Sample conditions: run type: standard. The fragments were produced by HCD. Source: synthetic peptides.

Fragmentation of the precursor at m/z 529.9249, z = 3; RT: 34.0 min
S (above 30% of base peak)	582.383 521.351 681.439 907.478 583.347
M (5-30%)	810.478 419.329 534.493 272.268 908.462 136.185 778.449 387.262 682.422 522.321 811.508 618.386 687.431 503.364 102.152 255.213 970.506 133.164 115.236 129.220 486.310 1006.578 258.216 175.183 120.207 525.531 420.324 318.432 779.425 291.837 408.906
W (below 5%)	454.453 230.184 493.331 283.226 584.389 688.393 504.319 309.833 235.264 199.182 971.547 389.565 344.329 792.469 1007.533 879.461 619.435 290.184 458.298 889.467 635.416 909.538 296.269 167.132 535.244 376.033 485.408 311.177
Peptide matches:
  KFSSAPC[Carbamidomethyl]EVYFPR (0.60)
Precursor neutral mass: 1586.753 Da
Peak annotations: no ion series assigned